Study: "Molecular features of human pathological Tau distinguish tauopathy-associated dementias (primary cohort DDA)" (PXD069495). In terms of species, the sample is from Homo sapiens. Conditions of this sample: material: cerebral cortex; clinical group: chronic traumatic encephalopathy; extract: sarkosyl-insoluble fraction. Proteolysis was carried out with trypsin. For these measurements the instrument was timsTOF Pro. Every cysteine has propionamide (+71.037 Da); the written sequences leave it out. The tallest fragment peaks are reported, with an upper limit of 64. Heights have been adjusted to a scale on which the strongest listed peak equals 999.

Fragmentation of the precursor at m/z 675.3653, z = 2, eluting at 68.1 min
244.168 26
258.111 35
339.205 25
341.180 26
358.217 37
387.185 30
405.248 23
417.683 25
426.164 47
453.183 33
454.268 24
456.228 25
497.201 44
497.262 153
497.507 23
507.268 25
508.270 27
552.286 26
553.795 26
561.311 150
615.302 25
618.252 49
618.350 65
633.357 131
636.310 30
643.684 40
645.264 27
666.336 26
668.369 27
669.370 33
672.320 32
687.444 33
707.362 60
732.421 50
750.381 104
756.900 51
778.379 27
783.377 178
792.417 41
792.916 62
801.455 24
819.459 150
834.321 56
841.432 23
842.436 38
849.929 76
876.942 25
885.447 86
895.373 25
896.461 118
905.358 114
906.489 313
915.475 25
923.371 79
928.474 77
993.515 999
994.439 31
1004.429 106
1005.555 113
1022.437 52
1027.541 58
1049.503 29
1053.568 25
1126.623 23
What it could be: {"DLKPIFEQFGR": 0.70, "DLKPLFEQFGR": 0.25}
These differ only by I and L, which have the same mass.
Observed mass: 1348.716 Da
Fragment annotation for the leading candidate:
339.205 b3-H2O
454.268 b4
497.262 y8++
507.268 y4
561.311 y9++
636.310 y5
783.377 y6
896.461 y7
993.515 y8